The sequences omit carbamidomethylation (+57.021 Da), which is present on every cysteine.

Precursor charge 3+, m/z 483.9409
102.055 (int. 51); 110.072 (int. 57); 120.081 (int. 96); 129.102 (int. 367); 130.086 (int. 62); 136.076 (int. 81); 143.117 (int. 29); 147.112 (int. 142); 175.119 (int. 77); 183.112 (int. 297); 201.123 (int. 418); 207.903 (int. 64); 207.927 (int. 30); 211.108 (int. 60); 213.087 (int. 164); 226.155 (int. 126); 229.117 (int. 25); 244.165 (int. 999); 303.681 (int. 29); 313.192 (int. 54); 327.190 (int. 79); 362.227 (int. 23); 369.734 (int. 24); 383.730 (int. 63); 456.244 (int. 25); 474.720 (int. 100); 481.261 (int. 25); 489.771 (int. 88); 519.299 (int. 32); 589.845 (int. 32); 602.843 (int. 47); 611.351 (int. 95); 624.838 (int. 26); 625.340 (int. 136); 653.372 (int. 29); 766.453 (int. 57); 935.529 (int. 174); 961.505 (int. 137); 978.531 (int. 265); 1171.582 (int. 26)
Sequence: EVPK[Carbamyl]REVLPDPK
Confidence in the match: speculative, 35%
Lower-ranked matches: n/a
Observed mass: 1448.801 Da
Peak annotations: a1 = 102.055, y1-H2O = 129.102, y1-NH3 = 130.086, y1 = 147.112, a2 = 201.123, b2-H2O = 211.108, internal PD = 213.087, y2-H2O = 226.155, b2 = 229.117, y2 = 244.165, b5++ = 327.190, y4 = 456.244, y10-NH3++ = 602.843, y10++ = 611.351, b5 = 653.372, internal PK[Carbamyl]REVL = 766.453, y8-H2O = 935.529

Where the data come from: The sample was taken from Burkholderia sp. H5.7(2011). Digestion enzyme: trypsin. Tandem mass spectra were obtained on Q Exactive.